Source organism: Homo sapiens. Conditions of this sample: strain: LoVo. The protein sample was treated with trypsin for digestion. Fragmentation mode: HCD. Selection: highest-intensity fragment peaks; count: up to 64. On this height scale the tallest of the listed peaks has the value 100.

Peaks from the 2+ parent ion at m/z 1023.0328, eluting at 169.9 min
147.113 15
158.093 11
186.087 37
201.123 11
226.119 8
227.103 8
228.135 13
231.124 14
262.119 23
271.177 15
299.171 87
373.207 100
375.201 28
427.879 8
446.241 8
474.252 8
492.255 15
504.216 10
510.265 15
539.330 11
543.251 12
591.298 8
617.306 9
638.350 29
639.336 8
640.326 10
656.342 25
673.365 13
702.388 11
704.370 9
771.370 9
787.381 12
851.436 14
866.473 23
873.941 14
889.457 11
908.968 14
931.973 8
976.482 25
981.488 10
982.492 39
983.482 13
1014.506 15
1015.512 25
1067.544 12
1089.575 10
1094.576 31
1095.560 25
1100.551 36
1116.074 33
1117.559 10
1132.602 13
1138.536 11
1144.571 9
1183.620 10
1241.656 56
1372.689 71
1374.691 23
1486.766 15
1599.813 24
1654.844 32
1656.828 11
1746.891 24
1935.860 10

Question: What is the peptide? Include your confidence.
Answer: NALFNLMFLDLDKHPEK (0.99)

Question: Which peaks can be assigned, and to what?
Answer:
| m/z | ion |
|---|---|
| 147.113 | y1 |
| 158.093 | a2 |
| 186.087 | b2 |
| 227.103 | PE internal |
| 228.135 | NL internal |
| 262.119 | FN internal |
| 271.177 | a3 |
| 299.171 | b3 |
| 373.207 | y3 |
| 375.201 | LFN internal |
| 446.241 | b4 |
| 492.255 | y4-H2O |
| 510.265 | y4 |
| 543.251 | b5-NH3 |
| 638.350 | y5 |
| 656.342 | b6-NH3 |
| 673.365 | b6 |
| 787.381 | b7-NH3 |
| 866.473 | y7 |
| 873.941 | y14^2+ |
| 981.488 | y8 |
| 1014.506 | precursor-NH3^2+ |
| 1094.576 | y9 |
| 1241.656 | y10 |
| 1372.689 | y11 |
| 1599.813 | y13 |
| 1654.844 | b14-H2O |
| 1746.891 | y14 |

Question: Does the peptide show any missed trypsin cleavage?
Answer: 1, C-terminal to K13.